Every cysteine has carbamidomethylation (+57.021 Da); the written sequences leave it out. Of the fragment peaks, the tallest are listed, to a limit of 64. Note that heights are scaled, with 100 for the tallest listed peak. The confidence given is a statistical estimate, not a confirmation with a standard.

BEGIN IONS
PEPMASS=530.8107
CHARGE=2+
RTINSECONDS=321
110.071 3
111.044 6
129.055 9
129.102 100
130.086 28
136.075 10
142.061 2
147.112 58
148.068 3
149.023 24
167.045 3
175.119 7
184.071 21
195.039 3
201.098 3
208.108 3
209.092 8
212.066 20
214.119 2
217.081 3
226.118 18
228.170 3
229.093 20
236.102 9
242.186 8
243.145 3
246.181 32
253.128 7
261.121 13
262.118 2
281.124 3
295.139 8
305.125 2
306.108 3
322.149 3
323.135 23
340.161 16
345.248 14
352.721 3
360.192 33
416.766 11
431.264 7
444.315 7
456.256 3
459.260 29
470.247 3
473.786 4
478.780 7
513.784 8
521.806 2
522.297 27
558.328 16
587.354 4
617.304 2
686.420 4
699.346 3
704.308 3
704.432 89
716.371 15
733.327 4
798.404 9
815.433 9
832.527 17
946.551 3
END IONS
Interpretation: NNKPYVVVK [confident]
Chemical formula: C49H81N13O13
Monoisotopic mass: 1059.6077 Da
Matched intensity: 72%
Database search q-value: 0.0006
Taxon: Dictyostelium discoideum
Residues whose order the peaks leave open: P4-Y5
Fragment matches:
129.102	y1-18
130.086	y1-17
136.075	imm(Y)
147.112	y1
201.098	a2
212.066	b2-17
228.170	y2-18
229.093	b2
243.145	int(NK)
246.181	y2
261.121	int(PY)
340.161	b3-17
345.248	y3
352.721	y6^2
360.192	int(PYV)
416.766	y7^2
444.315	y4
459.260	int(PYVV)
473.786	y8^2
521.806	precursor-18^2
522.297	precursor-17^2
558.328	int(PYVVV)
617.304	b5
699.346	b6-17
704.432	y6
716.371	b6
798.404	b7-17
815.433	b7
832.527	y7

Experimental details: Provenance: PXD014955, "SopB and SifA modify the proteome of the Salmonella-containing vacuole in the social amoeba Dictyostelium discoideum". Organisms in this study: Dictyostelium discoideum and Salmonella enterica subsp. enterica serovar Typhimurium str. 14028S. Recorded for this sample: fraction: gel slice 4. Proteins were cut into peptides with trypsin. Spectra were recorded on Q Exactive using HCD fragmentation.